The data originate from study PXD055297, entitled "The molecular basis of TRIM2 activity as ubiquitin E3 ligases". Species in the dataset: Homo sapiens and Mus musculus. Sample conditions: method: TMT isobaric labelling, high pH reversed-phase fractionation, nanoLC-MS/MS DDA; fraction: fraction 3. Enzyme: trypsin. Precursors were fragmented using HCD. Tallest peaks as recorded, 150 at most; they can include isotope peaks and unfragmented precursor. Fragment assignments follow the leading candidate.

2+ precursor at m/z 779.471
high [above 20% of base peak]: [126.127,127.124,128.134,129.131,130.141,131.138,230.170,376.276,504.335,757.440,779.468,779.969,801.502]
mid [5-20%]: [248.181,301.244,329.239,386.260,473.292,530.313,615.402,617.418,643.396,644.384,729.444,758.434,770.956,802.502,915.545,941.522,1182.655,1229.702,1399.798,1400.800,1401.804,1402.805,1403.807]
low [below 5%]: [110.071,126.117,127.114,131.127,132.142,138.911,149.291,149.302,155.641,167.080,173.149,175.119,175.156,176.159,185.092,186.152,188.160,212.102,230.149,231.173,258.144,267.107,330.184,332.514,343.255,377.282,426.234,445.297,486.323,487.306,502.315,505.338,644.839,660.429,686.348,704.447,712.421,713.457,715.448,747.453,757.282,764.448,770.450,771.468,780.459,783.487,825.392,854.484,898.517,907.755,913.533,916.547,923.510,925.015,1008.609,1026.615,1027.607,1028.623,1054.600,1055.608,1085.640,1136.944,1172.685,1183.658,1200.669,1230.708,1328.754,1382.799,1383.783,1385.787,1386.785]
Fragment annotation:
376.276: y1
504.335: y2
617.418: y3
704.447: y4
801.502: y5
915.545: y6
1028.623: y7
1085.640: y8
1172.685: y9
1229.702: y10
329.239: b1
386.260: b2
473.292: b3
530.313: b4
643.396: b5
757.440: b6
854.484: b7
941.522: b8
1054.600: b9
1182.655: b10
486.323: y2-H2O
487.306: y2-NH3
783.487: y5-H2O
898.517: y6-NH3
923.510: b8-H2O
301.244: a1
445.297: a3
502.315: a4
615.402: a5
729.444: a6
913.533: a8
1026.615: a9
770.956: prec-NH3^2+
779.468: prec^2+
167.080: int(PS-H2O)
185.092: int(PS)
212.102: int(NP)
258.144: int(SGL)
426.234: int(PSIQ)
230.170: tag ion
126.117: tag reporter
126.127: tag reporter
127.124: tag reporter
128.134: tag reporter
129.131: tag reporter
130.141: tag reporter
131.138: tag reporter
132.142: tag reporter isotope
231.173: tag ion isotope
377.282: y1 isotope
505.338: y2 isotope
779.969: prec^2+ isotope
802.502: y5 isotope
916.547: y6 isotope
1055.608: b9 isotope
1183.658: b10 isotope
1230.708: y10 isotope
Top hit: [+229.1629]-VGSGLNPSIQK[+229.1629]
Match confidence: 99%
Alternative assignments: nothing close
PTMs: a TMT 6/10/11-plex tag on the N-terminus and a TMT 6/10/11-plex tag on K11 | Bonds covered: 10 of 10 | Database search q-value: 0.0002